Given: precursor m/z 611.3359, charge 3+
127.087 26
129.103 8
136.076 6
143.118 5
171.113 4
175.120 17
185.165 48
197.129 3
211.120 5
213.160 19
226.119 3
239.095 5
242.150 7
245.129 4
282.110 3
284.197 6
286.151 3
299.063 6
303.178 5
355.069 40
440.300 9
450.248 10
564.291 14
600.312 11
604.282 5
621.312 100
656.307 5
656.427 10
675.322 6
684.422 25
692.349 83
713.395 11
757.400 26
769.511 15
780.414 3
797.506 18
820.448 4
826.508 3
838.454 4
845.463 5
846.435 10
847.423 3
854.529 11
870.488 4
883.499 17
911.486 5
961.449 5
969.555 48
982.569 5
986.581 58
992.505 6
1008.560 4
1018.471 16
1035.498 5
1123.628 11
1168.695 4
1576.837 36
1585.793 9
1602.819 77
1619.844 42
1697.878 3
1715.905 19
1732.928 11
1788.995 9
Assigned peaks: 175.120 y1 +R | 303.178 y2 +Q | 450.248 y3 +F | 564.291 y4 +N | 621.312 y5 +G | 692.349 y6 +A | 1035.498 y9 +GDK(+43.01) | 1619.844 y14 | 1732.928 y15 +I | 213.160 b2 +VI | 284.197 b3 +A | 440.300 b4 +R | 684.422 b6 +PF | 797.506 b7 +I | 854.529 b8 +G | 969.555 b9 +D | 286.151 y2-NH3 | 604.282 y5-NH3 | 675.322 y6-NH3 | 961.449 y8-NH3 | 1018.471 y9-NH3 | 1602.819 y14-NH3 | 1715.905 y15-NH3 | 1123.628 b10-NH3 | 820.448 b15-H2O^2 | 185.165 a2 | 656.427 a6 | 769.511 a7 | 143.118 int(IG-CO) | 171.113 int(IG) | 245.129 int(PF)
Call: VIARPFIGDK(+43.01)AGNFQR - 90%
Formula: C82H130N26O22; Calculated monoisotopic mass: 1830.9853 Da; Intensity explained: 65%; Bonds covered: 14 of 15; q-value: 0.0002; Source protein: Phosphopentomutase (deoB, A0AAW6S8W1); Position in protein: 211-226; Organism: Enterobacter cloacae

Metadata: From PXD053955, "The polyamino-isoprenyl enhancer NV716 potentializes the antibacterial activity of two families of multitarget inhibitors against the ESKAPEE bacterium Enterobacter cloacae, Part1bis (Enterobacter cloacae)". Sample origin: Enterobacter cloacae. Conditions of this sample: strain: ATCC 23355; material: cell lysate; extract: streptavidin enrichment of click-labelled proteins. Proteins were proteolysed with trypsin. Data acquired on Q Exactive Plus. Charge deconvolution was applied to those fragments whose charge was readable.